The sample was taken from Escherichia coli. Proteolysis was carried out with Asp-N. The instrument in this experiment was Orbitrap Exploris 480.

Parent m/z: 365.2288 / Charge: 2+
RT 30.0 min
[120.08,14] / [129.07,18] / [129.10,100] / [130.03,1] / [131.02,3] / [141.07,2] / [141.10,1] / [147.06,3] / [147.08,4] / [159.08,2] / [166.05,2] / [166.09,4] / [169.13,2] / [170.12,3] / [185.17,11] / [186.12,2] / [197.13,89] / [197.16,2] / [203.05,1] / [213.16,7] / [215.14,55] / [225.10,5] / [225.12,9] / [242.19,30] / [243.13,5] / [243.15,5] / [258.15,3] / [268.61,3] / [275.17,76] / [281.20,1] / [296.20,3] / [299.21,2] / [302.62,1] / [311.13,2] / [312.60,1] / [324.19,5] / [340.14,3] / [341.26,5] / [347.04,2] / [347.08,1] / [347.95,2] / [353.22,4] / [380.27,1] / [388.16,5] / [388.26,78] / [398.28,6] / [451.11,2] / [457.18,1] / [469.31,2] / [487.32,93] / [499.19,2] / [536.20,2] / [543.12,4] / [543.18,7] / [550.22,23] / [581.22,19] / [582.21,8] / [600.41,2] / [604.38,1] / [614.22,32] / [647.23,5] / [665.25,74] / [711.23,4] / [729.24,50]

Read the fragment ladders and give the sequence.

The precursor sits at m/z 365.2288 with charge 2+, so the neutral mass is 728.443 Da.

y ions in order from the C-terminus, measured from water plus a proton (19.018):
y? 147.08: +128.06 = a gap consistent with Q, or A + G
y? 275.17: +128.09 = K
y? 388.26: +113.09 = L/I
y? 487.32: +99.06 = V
y? 600.41: +113.09 = L/I
From the last y ion up to MH+: 129.04 = E

That gives ELVLK[gap 128.06]; these steps do not settle the rest. I and L are not distinguished.

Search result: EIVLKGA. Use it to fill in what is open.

GA weighs 128.059, for the gap of 128.06.
Calculated mass 728.443 Da; observed 728.443 Da.

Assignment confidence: high, 99%
Fragment assignments: y2-H2O 129.07, y2 147.08, a2 215.14, b2-H2O 225.12, b2 243.13, y3-NH3 258.15, y3 275.17, internal LKG 299.21, b3-H2O 324.19, internal VLK 341.26, y4 388.26, internal VLKG 398.28, y5 487.32, y6 600.41